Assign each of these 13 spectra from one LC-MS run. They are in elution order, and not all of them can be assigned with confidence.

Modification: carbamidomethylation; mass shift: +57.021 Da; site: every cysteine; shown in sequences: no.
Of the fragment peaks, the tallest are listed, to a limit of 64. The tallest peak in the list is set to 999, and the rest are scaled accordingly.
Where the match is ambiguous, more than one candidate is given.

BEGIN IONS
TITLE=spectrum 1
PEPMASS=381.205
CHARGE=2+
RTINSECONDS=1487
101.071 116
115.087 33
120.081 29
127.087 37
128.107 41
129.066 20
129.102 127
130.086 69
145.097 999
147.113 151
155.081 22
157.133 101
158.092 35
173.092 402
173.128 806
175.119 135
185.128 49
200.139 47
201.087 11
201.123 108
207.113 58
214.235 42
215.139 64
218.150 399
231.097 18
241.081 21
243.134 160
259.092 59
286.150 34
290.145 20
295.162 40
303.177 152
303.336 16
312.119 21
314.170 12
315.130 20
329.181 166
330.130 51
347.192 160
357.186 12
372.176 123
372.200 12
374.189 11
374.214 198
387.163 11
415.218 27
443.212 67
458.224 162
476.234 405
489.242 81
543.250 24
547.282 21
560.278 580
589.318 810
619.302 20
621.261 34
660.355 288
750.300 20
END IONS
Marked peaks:
129.10: y1-H2O
130.09: y1-NH3
145.10: a2
147.11: y1
155.08: b2-H2O
157.13: internal AI-CO
173.09: b2
185.13: internal AI
200.14: y2-H2O
201.09: internal EA
201.12: y2-NH3
215.14: internal IE-CO
218.15: y2
231.10: internal EE-CO
241.08: internal EE-H2O
243.13: internal IE
259.09: internal EE
295.16: y5++
312.12: internal EEA-H2O
314.17: internal AIE
329.18: y3-H2O
330.13: internal EEA
347.19: y3
372.18: internal IEE
372.20: prec-H2O++
415.22: b4
443.21: internal AIEE
458.22: y4-H2O
476.23: y4
589.32: y5
660.36: y6
Peptide: TAIEEAK
P(correct): 99%
Molecular formula: C32H56N8O13; Bond coverage: 6 of 6; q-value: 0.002

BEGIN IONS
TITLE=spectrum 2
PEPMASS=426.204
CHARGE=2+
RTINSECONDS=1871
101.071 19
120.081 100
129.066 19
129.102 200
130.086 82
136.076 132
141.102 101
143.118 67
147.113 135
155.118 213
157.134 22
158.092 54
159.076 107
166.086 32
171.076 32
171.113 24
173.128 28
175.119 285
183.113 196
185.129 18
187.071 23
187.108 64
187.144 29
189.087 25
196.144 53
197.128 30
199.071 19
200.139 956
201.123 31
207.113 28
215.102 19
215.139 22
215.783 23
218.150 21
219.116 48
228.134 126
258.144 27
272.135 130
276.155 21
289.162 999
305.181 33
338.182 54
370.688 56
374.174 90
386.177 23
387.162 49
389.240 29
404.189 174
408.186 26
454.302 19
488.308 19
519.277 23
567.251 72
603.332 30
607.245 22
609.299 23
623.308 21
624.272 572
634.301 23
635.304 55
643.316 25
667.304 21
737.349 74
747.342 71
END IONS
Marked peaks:
136.08: immonium Y
143.12: internal IG-CO
158.09: y1-NH3
171.11: internal IG
175.12: y1
200.14: a2
228.13: b2
272.14: y2-NH3
289.16: y2
386.18: y3-H2O
387.16: y3-NH3
404.19: y3
567.25: y4
607.25: y5-NH3
624.27: y5
Peptide: NIGYN(deam)NR
P(correct): 99%
Molecular formula: C35H54N12O13; Bond coverage: 5 of 6; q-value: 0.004; Source protein: Uncharacterized protein (AWC38_SpisGene19252, A0A2B4RH34); Residues: 183-189

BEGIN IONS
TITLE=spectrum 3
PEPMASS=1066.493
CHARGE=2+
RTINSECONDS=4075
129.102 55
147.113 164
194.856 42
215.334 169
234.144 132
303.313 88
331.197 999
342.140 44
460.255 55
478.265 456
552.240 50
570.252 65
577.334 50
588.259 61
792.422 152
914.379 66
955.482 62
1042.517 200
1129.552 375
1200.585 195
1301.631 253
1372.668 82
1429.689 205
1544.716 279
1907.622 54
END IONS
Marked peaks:
129.10: y1-H2O
147.11: y1
234.14: y2
331.20: y3
460.26: y4-H2O
478.27: y4
570.25: b7-H2O
577.33: y5
588.26: b7
792.42: y8
914.38: b11-H2O
955.48: y9
1042.52: y10
1129.55: y11
1200.59: y12
1301.63: y13
1372.67: y14
1429.69: y15
1544.72: y16
Peptide: LDSGGGTN(deam)GATASSYGGTVFPSK
P(correct): 90%
Molecular formula: C90H138N24O36; Bond coverage: 14 of 22

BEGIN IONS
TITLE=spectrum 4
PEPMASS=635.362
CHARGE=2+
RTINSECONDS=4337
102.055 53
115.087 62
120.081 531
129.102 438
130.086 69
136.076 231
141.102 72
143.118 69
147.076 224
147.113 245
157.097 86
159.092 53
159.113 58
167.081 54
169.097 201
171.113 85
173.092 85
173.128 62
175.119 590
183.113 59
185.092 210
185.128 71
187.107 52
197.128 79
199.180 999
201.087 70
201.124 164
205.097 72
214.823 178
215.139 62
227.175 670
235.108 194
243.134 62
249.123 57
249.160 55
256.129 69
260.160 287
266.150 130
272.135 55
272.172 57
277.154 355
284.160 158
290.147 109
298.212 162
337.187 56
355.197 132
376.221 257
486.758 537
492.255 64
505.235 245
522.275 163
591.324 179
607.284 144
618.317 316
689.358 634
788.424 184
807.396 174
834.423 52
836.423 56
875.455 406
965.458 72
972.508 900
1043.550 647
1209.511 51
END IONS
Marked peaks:
141.10: internal AP-CO
143.12: internal VA-CO
157.10: internal PS-CO
159.11: internal SV-CO
167.08: internal PS-H2O
169.10: internal AP
171.11: internal VA
175.12: y1
185.09: internal PS
185.13: internal IA
187.11: internal SV
199.18: a2
227.18: b2
256.13: internal APS
266.15: internal PSV-H2O
272.14: y2-H2O
284.16: internal PSV
290.15: y2
298.21: b3
355.20: internal APSV
486.76: y9++
505.24: y4
522.28: y10++
618.32: y5
689.36: y6
788.42: y7
875.46: y8
972.51: y9
1043.55: y10
Peptide: LIAPSVAIQSN(deam)R
P(correct): 90%
Not ruled out: LIAPSVAIQ(deam)SNR (5%)
The peaks do not settle the modification site.
Molecular formula: C55H96N16O18; Bond coverage: 9 of 11; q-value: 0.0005; Source protein: Putative G-protein coupled receptor 112 (GPR112, A0A2B4RNY0); Residues: 715-726

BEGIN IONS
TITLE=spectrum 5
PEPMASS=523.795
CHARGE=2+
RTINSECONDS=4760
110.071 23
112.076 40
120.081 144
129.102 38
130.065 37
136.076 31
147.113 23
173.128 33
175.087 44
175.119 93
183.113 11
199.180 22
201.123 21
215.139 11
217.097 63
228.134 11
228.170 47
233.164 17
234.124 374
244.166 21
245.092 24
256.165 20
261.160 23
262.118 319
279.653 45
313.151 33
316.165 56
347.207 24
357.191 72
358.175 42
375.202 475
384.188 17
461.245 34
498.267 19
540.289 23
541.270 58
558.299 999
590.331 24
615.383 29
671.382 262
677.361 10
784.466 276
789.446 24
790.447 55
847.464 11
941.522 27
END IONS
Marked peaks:
120.08: immonium F
175.12: y1
233.16: internal FL-CO
234.12: a2
245.09: b2-NH3
261.16: internal FL
262.12: b2
279.65: y6++
313.15: internal PSGA
347.21: a3
357.19: b3-H2O
358.18: b3-NH3
375.20: b3
384.19: internal PSGAA
461.25: y5
540.29: y6-H2O
541.27: y6-NH3
558.30: y6
671.38: y7
784.47: y8
Peptide: NFLIPSGAAR via the M+1 peak
P(correct): 99%
Molecular formula: C47H76N14O13; Bond coverage: 5 of 9; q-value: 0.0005

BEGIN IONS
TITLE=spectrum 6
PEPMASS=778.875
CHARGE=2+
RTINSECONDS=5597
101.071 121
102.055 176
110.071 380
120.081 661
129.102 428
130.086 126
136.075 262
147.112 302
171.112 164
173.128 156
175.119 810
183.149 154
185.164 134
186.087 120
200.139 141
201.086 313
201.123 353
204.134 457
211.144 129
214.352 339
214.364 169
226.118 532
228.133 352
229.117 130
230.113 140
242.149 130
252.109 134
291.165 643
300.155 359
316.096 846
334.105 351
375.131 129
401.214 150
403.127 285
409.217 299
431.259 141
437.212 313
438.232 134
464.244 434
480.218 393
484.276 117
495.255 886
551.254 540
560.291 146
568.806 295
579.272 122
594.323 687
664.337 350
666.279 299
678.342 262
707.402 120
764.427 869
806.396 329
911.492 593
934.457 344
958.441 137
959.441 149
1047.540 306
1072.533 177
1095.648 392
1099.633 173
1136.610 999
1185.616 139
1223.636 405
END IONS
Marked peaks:
101.07: immonium Q
102.06: a1
120.08: immonium F
129.10: y1-H2O
130.09: y1-NH3
147.11: y1
171.11: internal GL
204.13: y2
226.12: internal PQ
291.17: y3
316.10: b3-H2O
334.11: b3
403.13: b4-H2O
438.23: y4
495.26: y5
560.29: y11-NH3++
568.81: y11++
594.32: y6
707.40: y7
764.43: y8
911.49: y9
1136.61: y11
1223.64: y12
Peptide: EGM(ox)SPQFGLVGFSGK
P(correct): 99%
Molecular formula: C69H105N17O22S; Bond coverage: 11 of 14; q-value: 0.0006; Source protein: Apolipophorin (2, A0A2B4RUI0); Residues: 2747-2761

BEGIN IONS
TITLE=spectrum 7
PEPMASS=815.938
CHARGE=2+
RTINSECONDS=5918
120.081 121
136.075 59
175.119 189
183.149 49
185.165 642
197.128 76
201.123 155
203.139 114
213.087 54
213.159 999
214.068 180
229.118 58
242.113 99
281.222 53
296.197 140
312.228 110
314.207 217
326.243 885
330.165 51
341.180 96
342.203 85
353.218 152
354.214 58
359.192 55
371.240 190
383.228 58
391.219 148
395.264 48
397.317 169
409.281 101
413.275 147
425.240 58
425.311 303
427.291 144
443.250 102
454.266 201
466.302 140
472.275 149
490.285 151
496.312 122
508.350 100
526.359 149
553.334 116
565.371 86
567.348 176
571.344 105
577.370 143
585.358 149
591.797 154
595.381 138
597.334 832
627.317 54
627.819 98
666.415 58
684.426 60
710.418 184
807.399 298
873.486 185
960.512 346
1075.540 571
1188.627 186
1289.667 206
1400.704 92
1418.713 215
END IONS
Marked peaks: no ion series assigned
Peptide: unknown

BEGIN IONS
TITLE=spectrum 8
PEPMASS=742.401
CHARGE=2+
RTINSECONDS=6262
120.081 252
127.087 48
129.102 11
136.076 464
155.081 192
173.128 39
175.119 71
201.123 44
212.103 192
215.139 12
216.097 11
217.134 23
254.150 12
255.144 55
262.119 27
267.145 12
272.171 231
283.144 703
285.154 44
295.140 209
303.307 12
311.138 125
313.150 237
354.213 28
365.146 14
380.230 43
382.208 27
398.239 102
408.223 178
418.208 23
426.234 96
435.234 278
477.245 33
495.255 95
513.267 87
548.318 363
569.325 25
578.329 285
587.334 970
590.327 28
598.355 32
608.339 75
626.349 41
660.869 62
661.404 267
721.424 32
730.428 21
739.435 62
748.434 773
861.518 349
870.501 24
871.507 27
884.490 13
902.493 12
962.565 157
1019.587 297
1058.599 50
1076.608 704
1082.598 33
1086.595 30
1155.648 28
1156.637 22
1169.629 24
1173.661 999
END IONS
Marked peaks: no ion series assigned
Peptide: no reliable match

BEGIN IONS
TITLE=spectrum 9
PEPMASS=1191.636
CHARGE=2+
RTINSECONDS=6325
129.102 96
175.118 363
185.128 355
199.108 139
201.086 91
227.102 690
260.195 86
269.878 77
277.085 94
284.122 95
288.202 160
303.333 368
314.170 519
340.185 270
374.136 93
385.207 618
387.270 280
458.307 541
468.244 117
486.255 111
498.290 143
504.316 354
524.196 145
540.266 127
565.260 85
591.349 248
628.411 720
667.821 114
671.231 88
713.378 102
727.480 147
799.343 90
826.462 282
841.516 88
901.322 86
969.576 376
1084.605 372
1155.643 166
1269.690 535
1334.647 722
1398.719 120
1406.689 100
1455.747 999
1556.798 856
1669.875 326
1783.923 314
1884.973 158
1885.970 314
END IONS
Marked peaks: no ion series assigned
Peptide: no peptide assigned

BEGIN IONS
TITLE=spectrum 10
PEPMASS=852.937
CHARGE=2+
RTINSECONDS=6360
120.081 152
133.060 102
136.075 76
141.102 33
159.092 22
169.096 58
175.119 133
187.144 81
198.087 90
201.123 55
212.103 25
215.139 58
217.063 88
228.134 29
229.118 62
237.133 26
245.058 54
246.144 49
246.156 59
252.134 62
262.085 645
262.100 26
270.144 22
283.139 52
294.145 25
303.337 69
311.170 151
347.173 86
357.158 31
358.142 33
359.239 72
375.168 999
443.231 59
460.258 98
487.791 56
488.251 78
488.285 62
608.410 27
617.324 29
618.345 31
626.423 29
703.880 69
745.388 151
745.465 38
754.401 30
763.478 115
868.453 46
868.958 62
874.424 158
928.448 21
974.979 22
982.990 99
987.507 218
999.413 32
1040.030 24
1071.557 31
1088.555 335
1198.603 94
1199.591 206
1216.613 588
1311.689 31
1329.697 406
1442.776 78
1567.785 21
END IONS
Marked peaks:
175.12: y1
187.14: internal TL-CO
198.09: b2-CH4SO
215.14: internal TL
228.13: internal NL
245.06: b2-NH3
246.16: y2
262.09: b2
311.17: b3-CH4SO
347.17: a3
357.16: b3-H2O
358.14: b3-NH3
359.24: y3
375.17: b3
460.26: a4
488.25: b4
488.29: y4
617.32: y5
745.39: y6
874.42: y7
987.51: y8
1088.56: y9
1198.60: y10-H2O
1199.59: y10-NH3
1216.61: y10
1311.69: y11-H2O
1329.70: y11
1442.78: y12
Peptide: M(ox)NLIQTLEQEEIAR via the M+1 peak
P(correct): 99%
Molecular formula: C71H122N20O26S; Bond coverage: 12 of 13; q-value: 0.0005

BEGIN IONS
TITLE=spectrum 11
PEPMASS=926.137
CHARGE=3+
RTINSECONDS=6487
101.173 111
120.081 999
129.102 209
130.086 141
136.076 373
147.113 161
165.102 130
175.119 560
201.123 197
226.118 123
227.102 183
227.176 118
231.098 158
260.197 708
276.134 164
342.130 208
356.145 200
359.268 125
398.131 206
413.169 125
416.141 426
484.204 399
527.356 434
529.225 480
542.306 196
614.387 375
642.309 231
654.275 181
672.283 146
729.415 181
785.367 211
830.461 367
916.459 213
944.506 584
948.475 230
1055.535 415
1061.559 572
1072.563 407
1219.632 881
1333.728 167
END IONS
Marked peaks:
120.08: immonium F
129.10: y1-H2O
130.09: y1-NH3
147.11: y1
201.12: internal SL
227.18: internal LI
231.10: b2
260.20: y2
276.13: internal FQ
342.13: b3-H2O
359.27: y3
413.17: b4-H2O
484.20: b5-H2O
527.36: y5
614.39: y6
672.28: b7-H2O
729.42: y7
785.37: b8-H2O
830.46: y8
916.46: b9
944.51: y9
1055.54: y10-NH3
1072.56: y10
1219.63: y11
Peptide: ETEAATSLIN(deam)GGADILFQNTDSPAVLK
P(correct): 75%
Not ruled out: ETEAATSLINGGADILFQNTDSPAVLK via the M+1 peak (15%)
A deamidated peptide is hard to tell from a heavier isotope of the unmodified one.

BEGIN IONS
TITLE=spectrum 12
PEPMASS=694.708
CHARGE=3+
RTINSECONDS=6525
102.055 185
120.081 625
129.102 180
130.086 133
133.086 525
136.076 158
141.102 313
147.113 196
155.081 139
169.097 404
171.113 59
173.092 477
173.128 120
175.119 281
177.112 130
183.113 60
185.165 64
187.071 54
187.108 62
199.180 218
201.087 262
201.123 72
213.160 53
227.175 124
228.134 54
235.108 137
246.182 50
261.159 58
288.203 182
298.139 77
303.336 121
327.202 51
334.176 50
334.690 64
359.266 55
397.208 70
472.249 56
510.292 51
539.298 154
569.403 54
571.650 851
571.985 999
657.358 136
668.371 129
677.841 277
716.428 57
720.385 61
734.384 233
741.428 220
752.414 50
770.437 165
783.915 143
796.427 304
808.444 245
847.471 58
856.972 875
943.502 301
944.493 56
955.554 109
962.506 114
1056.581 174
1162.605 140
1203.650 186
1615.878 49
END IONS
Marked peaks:
102.06: immonium E
120.08: immonium F
129.10: y1-H2O
130.09: y1-NH3
147.11: y1
173.09: a2
201.09: b2
246.18: y2
298.14: b3
334.69: y6++
359.27: y3
397.21: internal PPTT
472.25: y9++
510.29: internal PPTTL
657.36: internal PPTTLF
668.37: y6
796.43: y8
808.44: y15++
856.97: y16++
943.50: y9
1056.58: y10
1203.65: y11
1615.88: y15
Peptide: AEPAPPTTLFLFGAHGDLVK via the M+1 peak
P(correct): 99%
Molecular formula: C98H149N23O27; Bond coverage: 12 of 19; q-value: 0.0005

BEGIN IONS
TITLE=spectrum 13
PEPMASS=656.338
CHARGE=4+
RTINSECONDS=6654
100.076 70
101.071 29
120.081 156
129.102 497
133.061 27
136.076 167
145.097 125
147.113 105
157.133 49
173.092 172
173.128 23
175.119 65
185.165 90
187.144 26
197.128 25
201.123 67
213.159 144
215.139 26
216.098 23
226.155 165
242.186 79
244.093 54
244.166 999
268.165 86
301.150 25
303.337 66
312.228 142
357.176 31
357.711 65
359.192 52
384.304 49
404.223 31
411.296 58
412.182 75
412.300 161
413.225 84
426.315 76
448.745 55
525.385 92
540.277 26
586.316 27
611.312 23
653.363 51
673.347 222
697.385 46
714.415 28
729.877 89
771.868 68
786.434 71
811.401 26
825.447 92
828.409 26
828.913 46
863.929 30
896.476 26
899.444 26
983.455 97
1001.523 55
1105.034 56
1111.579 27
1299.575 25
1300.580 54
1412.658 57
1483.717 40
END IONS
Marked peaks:
101.07: immonium Q
129.10: y1-H2O
136.08: immonium Y
145.10: a2
147.11: y1
173.09: b2
173.13: internal LS-CO
187.14: internal TL-CO
197.13: internal TL-H2O
201.12: internal LS
215.14: internal TL
216.10: internal SQ
226.16: y2-H2O
242.19: internal LK
244.17: y2
268.17: b3-H2O
359.19: y3
404.22: b8-H2O++
412.18: internal PEGQ
413.23: b8++
448.75: b9++
586.32: y5
673.35: y6
697.39: b7
729.88: b14++
771.87: y13++
786.43: y7
811.40: b15++
825.45: b8
828.41: y14++
828.91: y14++ 13C
863.93: y15++
896.48: b9
899.44: y16++
1001.52: y9
1105.03: y20++
Peptide: ATLKPEGQAALDQLYSQLSNLDPK, carrying a sodium ion in place of a proton (+21.982 Da) at an undetermined site
P(correct): 90%

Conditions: Digestion protease: trypsin. Spectrometer: Q Exactive HF.